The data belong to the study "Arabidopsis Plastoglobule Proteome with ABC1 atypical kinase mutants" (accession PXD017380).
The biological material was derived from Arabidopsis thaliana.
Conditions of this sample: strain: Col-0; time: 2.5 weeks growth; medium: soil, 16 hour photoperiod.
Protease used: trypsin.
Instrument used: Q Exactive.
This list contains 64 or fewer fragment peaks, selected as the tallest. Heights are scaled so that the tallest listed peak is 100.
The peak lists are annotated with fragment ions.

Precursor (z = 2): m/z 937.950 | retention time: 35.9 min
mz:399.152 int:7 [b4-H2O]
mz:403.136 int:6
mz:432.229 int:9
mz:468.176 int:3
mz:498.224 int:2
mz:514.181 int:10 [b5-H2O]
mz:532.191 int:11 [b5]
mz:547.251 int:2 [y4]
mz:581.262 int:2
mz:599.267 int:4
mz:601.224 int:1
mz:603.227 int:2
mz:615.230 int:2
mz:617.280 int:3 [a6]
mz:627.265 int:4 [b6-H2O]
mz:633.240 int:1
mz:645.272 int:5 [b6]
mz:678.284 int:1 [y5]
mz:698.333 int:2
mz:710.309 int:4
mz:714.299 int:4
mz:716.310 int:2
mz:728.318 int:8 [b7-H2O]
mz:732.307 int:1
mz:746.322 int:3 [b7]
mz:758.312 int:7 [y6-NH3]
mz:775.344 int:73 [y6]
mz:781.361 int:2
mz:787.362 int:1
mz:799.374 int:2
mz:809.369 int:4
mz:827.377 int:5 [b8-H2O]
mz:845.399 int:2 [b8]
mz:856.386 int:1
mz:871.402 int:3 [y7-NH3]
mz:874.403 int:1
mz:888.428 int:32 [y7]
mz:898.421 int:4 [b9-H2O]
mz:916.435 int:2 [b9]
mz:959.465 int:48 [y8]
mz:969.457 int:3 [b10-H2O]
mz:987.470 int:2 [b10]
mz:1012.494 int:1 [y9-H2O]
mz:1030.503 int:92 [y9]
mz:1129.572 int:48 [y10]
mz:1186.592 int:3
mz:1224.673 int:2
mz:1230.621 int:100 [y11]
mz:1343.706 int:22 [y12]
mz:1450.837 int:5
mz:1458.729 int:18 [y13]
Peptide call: ETDADITVAALPMDEQR (0.99)
Modifications: none | Formula: C77H127N21O31S | Calculated mass: 1873.8728 Da | Intensity explained: 88% | Order not fixed by the main ion series: E1-A4, D14-R17